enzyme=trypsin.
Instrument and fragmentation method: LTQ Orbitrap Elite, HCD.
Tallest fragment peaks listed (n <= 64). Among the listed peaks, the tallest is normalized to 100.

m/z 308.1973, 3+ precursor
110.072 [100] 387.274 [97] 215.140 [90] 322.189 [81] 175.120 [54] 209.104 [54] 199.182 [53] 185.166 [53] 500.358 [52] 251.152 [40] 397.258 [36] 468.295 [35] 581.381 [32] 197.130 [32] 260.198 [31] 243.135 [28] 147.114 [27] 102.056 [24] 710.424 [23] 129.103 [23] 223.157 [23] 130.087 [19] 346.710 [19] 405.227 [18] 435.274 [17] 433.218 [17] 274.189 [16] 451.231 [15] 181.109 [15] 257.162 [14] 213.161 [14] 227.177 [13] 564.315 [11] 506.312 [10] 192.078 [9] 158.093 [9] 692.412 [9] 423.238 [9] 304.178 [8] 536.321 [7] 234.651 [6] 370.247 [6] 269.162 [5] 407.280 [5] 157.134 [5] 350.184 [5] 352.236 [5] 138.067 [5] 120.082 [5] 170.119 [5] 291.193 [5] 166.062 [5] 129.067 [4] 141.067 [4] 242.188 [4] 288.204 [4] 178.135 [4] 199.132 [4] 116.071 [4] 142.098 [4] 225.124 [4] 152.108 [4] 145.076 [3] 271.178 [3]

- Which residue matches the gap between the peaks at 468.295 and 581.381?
  Spacing 113.086 -> leucine or isoleucine (L/I), residue mass 113.084.

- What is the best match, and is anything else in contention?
    VLELAHLK 0.99

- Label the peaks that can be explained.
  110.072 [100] [imm(H)] 387.274 [97] [unassigned] 215.140 [90] [unassigned] 322.189 [81] [internal LAH] 175.120 [54] [unassigned] 209.104 [54] [unassigned] 199.182 [53] [unassigned] 185.166 [53] [a2] 500.358 [52] [unassigned] 251.152 [40] [unassigned] 397.258 [36] [y3] 468.295 [35] [y4] 581.381 [32] [y5] 197.130 [32] [unassigned] 260.198 [31] [y2] 243.135 [28] [unassigned] 147.114 [27] [y1] 102.056 [24] [imm(E)] 710.424 [23] [y6] 129.103 [23] [y1-18] 223.157 [23] [unassigned] 130.087 [19] [y1-17] 346.710 [19] [y6-18^2] 405.227 [18] [unassigned] 435.274 [17] [internal LAHL] 433.218 [17] [unassigned] 274.189 [16] [unassigned] 451.231 [15] [internal ELAH] 181.109 [15] [unassigned] 257.162 [14] [unassigned] 213.161 [14] [b2] 227.177 [13] [unassigned] 564.315 [11] [unassigned] 506.312 [10] [unassigned] 192.078 [9] [unassigned] 158.093 [9] [unassigned] 692.412 [9] [y6-18] 423.238 [9] [unassigned] 304.178 [8] [unassigned] 536.321 [7] [unassigned] 234.651 [6] [y4^2] 370.247 [6] [unassigned] 269.162 [5] [unassigned] 407.280 [5] [unassigned] 157.134 [5] [unassigned] 350.184 [5] [unassigned] 352.236 [5] [unassigned] 138.067 [5] [unassigned] 120.082 [5] [unassigned] 170.119 [5] [unassigned] 291.193 [5] [y5^2] 166.062 [5] [unassigned] 129.067 [4] [unassigned] 141.067 [4] [unassigned] 242.188 [4] [y2-18] 288.204 [4] [unassigned] 178.135 [4] [unassigned] 199.132 [4] [y3^2] 116.071 [4] [unassigned] 142.098 [4] [unassigned] 225.124 [4] [unassigned] 152.108 [4] [unassigned] 145.076 [3] [unassigned] 271.178 [3] [unassigned]